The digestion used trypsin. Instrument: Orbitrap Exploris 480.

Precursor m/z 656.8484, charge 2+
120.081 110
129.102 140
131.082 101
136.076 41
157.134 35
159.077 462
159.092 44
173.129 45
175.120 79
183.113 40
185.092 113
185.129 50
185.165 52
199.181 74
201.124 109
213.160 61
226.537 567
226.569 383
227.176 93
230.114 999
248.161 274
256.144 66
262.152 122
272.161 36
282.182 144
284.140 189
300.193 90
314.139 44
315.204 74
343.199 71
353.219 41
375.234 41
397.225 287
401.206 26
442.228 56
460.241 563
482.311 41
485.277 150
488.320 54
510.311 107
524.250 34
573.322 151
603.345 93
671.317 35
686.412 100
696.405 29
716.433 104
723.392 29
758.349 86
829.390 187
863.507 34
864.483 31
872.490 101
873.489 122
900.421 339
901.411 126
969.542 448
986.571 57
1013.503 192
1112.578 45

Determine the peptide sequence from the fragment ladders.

For the precursor at m/z 656.8484 in charge state 2+, the neutral mass is 1311.682 Da.

The y series goes from the C-terminus, and its starting value is water plus a proton (19.018):
y1 175.120: +156.102 = R
y2 262.152: +87.032 = S
y4 524.250: +262.098 = a gap consistent with D + F, or M + M
y5 671.317: +147.067 = F
y6 758.349: +87.032 = S
y7 829.390: +71.041 = A
y8 900.421: +71.031 = A
y9 1013.503: +113.082 = L/I
y10 1112.578: +99.075 = V
From: last y ion; to: whole peptide (MH+); difference: 200.11 = a gap consistent with L/I + S, or T + V

b ions in order from the N-terminus, measured from a proton (1.007):
b2 201.124: +200.117 = a gap consistent with L/I + S, or T + V
b3 300.193: +99.069 = V

Together the steps give [gap 200.117]VLAASF[gap 262.098]SR, with each open stretch written as its mass. L stands for leucine or isoleucine, which have the same mass.

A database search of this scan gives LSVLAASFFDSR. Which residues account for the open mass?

LS weighs 200.116, for the gap of 200.117.
FD weighs 262.095, for the gap of 262.098.
The peptide's calculated mass is 1311.682 Da.

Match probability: 0.99
Labelled peaks:
120.081 → F immonium
173.129 → a2
175.120 → y1
183.113 → b2-18
201.124 → b2
262.152 → y2
282.182 → b3-18
300.193 → b3
524.250 → y4
671.317 → y5
758.349 → y6
829.390 → y7
900.421 → y8
1013.503 → y9
1112.578 → y10
Probable co-eluting peptide: TGALPWLLPDTK (2+, m/z 656.37): b2 159.077, b3 230.114, y2 248.161, b4 343.199, y4 460.241, y6 686.412, y7 872.490, y8 969.542